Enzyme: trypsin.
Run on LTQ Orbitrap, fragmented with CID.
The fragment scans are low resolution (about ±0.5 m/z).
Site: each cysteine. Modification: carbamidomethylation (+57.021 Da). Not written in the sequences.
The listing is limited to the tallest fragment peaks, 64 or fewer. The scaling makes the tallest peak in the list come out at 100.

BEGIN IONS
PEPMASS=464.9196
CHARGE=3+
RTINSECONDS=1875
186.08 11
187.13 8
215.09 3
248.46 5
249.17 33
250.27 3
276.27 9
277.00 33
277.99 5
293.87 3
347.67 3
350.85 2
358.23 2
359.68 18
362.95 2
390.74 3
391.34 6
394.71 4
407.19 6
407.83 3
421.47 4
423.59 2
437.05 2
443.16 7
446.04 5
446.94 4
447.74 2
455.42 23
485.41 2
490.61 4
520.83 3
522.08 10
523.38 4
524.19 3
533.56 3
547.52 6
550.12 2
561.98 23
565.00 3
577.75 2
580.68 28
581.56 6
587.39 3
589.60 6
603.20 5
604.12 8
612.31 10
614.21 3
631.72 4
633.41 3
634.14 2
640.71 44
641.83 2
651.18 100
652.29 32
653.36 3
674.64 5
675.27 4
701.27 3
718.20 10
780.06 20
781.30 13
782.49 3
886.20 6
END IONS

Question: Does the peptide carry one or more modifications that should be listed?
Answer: No modifications to list.

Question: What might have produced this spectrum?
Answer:
- TLLYAINGGVDEK - 99%

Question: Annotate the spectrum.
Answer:
- 215.09: b2+
- 276.27: y2+
- 359.68: y7++
- 675.27: b6+
- 718.20: y7+

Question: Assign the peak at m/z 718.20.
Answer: m/z 718.20 is labelled y7+, which refers to the last 7 residues (NGGVDEK), charge 1+.

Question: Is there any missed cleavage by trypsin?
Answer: No, none.

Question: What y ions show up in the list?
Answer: y2 and y7.

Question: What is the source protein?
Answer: Formate acetyltransferase (C8U37_10827, A0A2T5IKY9), residues 429 to 441.